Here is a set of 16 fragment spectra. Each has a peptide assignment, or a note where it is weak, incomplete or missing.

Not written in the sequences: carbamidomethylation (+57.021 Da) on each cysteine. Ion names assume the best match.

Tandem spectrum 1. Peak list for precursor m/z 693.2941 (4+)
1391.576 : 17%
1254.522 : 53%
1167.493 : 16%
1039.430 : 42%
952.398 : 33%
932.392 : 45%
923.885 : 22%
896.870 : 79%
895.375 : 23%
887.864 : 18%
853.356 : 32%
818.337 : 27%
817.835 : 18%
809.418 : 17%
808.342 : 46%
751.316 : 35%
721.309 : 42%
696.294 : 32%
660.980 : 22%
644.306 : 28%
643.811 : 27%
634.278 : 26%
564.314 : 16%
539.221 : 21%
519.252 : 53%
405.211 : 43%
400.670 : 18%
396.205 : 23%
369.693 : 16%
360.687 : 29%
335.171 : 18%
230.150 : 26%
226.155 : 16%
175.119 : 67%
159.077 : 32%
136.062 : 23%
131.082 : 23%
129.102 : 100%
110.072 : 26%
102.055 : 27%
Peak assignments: 175.119 = y1+ +R | 405.211 = y3+ +TE | 519.252 = y4+ +N | 634.278 = y5+ +D | 721.309 = y6+ +S | 808.342 = y7+ +S | 895.375 = y8+ +S | 952.398 = y9+ +G | 1039.430 = y10+ +S | 1167.493 = y11+ +Q | 1254.522 = y12+ +S | 1391.576 = y13+ +H | 696.294 = y13++ | 817.835 = y15++ +DQ | 853.356 = y16++ +A | 896.870 = y17++ +S | 932.392 = y18++ +A | 230.150 = b2+ +TK | 751.316 = b23+++ | 887.864 = y17-H2O++ | 923.885 = y18-NH3++ | 564.314 = b6-H3PO4+ | 818.337 = b8-H2O+ | 369.693 = b8-H3PO4++ | 809.418 = b9-H3PO4+ | 131.082 = internal AS-CO | 159.077 = internal AS | 102.055 = Imm-E | 110.072 = Imm-H
Top hit: TKS[Phospho]PPASSAASADQHSQSGSSSDNTER (probable, 90%)

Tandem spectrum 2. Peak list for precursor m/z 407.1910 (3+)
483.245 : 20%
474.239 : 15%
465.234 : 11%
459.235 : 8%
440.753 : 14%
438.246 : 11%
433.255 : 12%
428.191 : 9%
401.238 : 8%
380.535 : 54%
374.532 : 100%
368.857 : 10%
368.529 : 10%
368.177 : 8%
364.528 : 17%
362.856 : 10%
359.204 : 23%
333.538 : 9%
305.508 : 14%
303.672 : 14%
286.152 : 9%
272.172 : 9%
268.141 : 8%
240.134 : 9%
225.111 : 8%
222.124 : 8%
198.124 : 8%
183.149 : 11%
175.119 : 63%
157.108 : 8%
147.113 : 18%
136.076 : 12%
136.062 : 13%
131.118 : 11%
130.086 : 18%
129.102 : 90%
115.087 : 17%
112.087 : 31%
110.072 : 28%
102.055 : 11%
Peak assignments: none
Top hit: no confident match

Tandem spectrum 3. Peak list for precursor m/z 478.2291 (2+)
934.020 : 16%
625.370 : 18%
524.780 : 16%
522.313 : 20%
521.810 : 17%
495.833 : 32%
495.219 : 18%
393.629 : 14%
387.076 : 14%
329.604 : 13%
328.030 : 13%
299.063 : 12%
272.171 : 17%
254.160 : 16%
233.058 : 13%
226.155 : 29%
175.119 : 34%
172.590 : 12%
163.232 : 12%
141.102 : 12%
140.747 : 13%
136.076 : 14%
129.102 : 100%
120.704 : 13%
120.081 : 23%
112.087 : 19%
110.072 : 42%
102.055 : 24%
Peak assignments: none
Top hit: unknown

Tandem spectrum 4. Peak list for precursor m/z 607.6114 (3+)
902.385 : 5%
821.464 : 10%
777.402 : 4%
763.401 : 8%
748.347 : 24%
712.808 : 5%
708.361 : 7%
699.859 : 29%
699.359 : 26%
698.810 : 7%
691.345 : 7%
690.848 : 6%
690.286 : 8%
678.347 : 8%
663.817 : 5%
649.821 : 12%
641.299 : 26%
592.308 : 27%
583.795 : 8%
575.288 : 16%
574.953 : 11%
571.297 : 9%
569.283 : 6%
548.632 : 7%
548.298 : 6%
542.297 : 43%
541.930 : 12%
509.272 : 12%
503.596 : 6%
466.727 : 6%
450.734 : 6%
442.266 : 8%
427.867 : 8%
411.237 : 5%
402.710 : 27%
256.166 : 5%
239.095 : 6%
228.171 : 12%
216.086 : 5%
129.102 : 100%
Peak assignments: none
Top hit: none found

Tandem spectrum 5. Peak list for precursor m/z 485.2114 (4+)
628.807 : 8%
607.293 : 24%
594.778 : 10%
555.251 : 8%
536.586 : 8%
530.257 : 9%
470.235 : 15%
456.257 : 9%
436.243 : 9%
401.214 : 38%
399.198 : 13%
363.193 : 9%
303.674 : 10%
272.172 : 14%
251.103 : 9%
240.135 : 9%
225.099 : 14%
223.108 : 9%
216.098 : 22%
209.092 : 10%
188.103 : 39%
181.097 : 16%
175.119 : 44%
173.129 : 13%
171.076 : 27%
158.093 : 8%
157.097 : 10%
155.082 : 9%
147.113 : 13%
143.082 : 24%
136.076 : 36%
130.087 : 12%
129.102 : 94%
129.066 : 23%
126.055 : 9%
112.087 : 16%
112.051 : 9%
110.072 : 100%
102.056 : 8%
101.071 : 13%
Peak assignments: none
Top hit: unknown

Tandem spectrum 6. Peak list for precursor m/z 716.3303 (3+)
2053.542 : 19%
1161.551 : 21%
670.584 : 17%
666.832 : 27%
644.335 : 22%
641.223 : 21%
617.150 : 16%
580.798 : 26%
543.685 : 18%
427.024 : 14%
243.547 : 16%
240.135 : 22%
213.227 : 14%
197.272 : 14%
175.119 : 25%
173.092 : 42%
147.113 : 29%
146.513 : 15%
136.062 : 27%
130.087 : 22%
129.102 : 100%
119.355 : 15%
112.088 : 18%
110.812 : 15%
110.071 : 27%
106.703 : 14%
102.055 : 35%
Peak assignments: none
Top hit: not identified

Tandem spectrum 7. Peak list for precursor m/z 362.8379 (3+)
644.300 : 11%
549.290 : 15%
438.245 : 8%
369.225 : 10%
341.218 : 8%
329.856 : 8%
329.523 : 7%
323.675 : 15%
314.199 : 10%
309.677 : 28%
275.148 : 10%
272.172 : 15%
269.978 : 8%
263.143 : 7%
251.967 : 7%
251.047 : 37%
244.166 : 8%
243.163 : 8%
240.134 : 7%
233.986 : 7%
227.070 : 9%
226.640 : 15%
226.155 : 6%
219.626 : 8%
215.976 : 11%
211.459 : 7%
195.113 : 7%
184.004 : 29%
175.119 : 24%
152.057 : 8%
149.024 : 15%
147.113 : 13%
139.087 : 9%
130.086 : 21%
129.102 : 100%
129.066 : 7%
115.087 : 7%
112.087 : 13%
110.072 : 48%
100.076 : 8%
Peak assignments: none
Top hit: none found

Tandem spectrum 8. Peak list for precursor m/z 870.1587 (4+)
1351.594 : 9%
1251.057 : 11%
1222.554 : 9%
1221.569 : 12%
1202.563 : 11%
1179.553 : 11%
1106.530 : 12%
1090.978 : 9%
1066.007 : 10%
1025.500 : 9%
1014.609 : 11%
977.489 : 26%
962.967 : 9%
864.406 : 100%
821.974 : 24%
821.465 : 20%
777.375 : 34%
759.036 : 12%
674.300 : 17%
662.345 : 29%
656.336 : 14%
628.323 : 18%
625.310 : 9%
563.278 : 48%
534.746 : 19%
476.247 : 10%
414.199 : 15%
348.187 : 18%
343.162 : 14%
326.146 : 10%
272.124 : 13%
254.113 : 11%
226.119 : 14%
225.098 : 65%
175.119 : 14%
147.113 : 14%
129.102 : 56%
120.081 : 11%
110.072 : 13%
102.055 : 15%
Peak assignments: none
Top hit: unassigned

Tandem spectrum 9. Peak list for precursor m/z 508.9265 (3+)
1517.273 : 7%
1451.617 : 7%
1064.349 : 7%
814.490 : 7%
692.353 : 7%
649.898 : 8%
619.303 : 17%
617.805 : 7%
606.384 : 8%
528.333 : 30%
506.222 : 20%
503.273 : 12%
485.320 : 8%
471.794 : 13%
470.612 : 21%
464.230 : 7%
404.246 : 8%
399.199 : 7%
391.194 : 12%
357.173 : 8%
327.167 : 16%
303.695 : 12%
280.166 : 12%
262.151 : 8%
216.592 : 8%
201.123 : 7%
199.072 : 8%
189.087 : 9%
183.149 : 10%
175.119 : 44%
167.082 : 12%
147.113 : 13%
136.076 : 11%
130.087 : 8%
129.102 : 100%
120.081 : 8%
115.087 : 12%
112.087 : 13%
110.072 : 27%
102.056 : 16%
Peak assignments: none
Top hit: no confident match

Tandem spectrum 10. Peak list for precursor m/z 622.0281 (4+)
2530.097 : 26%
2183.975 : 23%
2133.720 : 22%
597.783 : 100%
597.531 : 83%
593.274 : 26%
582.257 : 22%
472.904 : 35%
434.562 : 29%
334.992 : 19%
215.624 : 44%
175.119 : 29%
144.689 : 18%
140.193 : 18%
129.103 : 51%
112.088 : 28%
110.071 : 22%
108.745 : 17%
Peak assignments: none
Top hit: no reliable match

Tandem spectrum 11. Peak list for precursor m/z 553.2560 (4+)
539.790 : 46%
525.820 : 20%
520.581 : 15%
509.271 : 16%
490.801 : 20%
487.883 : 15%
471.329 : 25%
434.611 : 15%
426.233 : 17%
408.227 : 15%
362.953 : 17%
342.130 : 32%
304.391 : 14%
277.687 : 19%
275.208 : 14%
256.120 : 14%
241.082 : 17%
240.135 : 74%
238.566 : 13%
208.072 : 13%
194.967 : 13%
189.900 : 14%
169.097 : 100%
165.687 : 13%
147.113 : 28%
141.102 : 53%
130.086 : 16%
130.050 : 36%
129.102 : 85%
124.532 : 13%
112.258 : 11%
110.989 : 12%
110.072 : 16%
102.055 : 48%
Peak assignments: none
Top hit: unidentified

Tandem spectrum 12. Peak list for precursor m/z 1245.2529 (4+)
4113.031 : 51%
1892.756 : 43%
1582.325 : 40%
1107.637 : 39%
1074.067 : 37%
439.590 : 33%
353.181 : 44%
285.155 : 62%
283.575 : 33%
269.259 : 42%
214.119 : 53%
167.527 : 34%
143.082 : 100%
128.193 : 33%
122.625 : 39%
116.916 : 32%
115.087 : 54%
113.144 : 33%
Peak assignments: none
Top hit: no reliable match

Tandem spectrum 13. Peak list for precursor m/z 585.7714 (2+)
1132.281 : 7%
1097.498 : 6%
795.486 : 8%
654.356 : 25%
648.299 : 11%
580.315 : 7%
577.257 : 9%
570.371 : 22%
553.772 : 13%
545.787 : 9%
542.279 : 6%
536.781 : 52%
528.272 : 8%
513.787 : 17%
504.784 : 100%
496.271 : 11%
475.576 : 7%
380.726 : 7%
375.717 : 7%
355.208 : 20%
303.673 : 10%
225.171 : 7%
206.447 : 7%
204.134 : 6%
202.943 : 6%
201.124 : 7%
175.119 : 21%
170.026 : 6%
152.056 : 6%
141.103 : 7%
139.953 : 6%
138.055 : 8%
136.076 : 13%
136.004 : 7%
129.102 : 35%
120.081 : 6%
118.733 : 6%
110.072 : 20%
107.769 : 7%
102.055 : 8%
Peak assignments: none
Top hit: none found

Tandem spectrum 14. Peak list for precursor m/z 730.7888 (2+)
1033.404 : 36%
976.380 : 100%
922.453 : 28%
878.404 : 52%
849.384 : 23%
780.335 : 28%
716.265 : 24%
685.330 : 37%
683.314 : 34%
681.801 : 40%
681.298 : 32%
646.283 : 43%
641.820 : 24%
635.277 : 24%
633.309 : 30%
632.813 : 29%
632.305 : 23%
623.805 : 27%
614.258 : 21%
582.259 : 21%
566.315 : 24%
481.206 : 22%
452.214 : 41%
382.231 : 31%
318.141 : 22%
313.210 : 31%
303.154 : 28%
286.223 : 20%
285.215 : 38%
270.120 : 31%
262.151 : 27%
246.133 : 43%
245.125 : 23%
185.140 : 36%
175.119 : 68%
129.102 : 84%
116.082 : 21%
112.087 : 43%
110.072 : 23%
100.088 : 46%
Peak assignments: none
Top hit: no peptide assigned

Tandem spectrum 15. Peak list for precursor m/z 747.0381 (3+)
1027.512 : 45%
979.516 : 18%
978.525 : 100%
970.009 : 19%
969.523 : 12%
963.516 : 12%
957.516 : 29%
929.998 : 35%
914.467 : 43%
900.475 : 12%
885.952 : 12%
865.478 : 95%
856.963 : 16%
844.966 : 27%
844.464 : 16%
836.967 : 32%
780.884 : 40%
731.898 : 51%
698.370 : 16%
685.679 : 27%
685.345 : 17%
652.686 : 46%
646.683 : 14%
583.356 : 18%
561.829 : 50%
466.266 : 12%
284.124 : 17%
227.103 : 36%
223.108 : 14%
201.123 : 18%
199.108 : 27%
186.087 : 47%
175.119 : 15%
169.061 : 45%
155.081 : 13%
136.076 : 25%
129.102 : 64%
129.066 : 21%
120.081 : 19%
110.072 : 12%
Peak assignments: none
Top hit: not identified

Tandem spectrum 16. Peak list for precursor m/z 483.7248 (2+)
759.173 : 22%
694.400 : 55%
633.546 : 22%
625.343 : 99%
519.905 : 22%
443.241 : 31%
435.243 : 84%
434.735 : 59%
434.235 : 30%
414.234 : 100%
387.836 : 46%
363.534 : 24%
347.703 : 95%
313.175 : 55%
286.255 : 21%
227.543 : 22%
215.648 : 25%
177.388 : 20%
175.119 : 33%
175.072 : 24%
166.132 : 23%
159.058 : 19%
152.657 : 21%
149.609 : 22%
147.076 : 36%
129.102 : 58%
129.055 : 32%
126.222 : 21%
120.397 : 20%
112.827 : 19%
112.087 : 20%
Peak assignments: none
Top hit: not identified

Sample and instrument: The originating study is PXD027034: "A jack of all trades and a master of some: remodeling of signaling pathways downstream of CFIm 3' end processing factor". Sampled organism(s): Homo sapiens. The study examines the signalling pathways downstream of the mammalian 3' end processing factor CFIm. Human cell lines with siRNA knockdown or stable overexpression of CFIm25 (NUDT21) or CFIm68 (CPSF6) were profiled by multi-omics, including TMT-labelled proteome and phosphoproteome analysis. These runs are phosphopeptide-enriched TMT pools that each combine several conditions. Urea lysis, reduction and alkylation, Lys-C/trypsin digestion, C18 desalting, TMT 6-plex labelling, IMAC phosphopeptide enrichment; nano-LC C18 90 min gradient, Q Exactive HF, top-10 data-dependent acquisition. The mass spectrometer was Q Exactive HF.